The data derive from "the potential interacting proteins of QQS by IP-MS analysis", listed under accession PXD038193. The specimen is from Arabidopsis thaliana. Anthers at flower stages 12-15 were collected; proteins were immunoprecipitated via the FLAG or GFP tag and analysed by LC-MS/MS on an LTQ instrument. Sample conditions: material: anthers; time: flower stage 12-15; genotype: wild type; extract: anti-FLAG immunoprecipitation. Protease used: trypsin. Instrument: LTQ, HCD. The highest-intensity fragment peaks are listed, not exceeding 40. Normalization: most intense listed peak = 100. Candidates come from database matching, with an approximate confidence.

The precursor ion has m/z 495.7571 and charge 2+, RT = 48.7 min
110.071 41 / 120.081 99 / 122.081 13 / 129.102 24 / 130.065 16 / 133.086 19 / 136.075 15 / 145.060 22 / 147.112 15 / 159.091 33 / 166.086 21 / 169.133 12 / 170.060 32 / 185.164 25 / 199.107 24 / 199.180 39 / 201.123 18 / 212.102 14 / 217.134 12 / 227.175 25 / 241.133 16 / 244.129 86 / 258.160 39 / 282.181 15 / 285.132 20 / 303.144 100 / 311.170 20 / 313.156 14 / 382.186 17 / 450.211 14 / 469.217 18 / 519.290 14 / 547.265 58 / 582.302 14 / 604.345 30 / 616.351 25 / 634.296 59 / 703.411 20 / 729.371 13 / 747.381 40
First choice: SGVLSPFHF
ID confidence: 0.99
Modified residues: none
Explained intensity: 54%
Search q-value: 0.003
Residues whose order the peaks leave open: S1-G2
Marked peaks: y1 +F (166.086), y2 +H (303.144), y3 +F (450.211), y4 +P (547.265), y5 +S (634.296), y6 +L (747.381), b2 +SG (145.060), b3 +V (244.129), y2-H2O (285.132), y6-H2O (729.371), int LS (201.123), int PFH (382.186), int SPFH (469.217), Imm-H (110.071), Imm-F (120.081)